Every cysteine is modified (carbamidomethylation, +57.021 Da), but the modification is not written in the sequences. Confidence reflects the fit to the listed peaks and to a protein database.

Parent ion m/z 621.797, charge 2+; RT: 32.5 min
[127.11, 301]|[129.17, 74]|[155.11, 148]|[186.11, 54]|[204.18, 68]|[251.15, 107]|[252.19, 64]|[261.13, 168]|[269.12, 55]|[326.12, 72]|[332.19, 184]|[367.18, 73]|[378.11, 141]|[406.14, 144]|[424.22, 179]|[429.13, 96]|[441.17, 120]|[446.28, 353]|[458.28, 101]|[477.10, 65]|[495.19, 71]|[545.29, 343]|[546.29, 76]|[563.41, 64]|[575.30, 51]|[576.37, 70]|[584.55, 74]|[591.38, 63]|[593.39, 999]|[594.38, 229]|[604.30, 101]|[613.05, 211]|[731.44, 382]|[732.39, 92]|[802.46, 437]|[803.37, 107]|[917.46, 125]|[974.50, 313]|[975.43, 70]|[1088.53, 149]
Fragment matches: 204.18 (y_2 +GK) | 261.13 (y_3 +G) | 332.19 (y_4 +A) | 446.28 (y_5 +N) | 545.29 (y_6 +V) | 731.44 (y_7 +W) | 802.46 (y_8 +A) | 917.46 (y_9 +D) | 974.50 (y_10 +G) | 1088.53 (y_11 +N) | 593.39 (y_12²⁺ +P) | 155.11 (b_2 +GP) | 269.12 (b_3 +N) | 326.12 (b_4 +G) | 441.17 (b_5 +D) | 129.17 (y_1-H2O) | 186.11 (y_2-H2O) | 429.13 (y_5-NH3) | 251.15 (b_3-H2O) | 424.22 (b_5-NH3) | 495.19 (b_6-NH3) | 127.11 (a_2) | 613.05 (p-H2O²⁺) | 546.29 (y_6+i) | 732.39 (y_7+i) | 803.37 (y_8+i) | 975.43 (y_10+i)
Proposed peptide: GPNGDAWVNAGGK
Posterior probability: 99%
Calculated monoisotopic mass: 1241.5789 Da | Precursor neutral mass: 1241.579 Da

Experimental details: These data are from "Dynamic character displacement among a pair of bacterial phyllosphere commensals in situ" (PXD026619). Species listed for the study: Rhizobium sp. Leaf68 and Sphingomonas sp. Leaf257. The digest was prepared with trypsin. Acquired on Orbitrap Fusion with HCD. Expect fragment mass errors of up to 0.5 m/z.